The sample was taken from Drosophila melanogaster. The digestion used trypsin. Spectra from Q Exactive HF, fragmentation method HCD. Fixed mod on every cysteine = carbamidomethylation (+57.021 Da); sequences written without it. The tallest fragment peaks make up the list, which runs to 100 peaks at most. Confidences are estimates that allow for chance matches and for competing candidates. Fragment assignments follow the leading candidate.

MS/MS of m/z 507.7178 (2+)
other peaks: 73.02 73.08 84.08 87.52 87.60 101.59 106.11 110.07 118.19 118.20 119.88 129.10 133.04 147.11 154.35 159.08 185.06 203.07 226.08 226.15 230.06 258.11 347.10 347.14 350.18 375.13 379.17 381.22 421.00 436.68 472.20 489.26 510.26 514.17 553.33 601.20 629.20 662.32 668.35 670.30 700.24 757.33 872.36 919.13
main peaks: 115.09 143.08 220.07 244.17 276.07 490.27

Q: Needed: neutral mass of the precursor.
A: Using (m/z − 1.00728) × 2, the mass is 1013.421 Da.

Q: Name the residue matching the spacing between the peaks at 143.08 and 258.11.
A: The residue mass of aspartate (D) is 115.03, which matches the gap of 115.03.

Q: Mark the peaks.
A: 147.11 is y1, 244.17 is y2, 381.22 is y3, 510.26 is y4, 670.30 is y5, 757.33 is y6, 379.17 is y6^2, 872.36 is y7, 436.68 is y7^2, 472.20 is y8^2, 143.08 is b2, 258.11 is b3, 129.10 is y1-18, 226.15 is y2-18, 115.09 is a2, 185.06 is int DS-18, 203.07 is int DS, 514.17 is int SCEH, 84.08 is K-17 immonium, 110.07 is H immonium, 133.04 is C(cam) immonium

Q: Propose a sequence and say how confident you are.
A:
  AADSCEHPK (confident, 99%)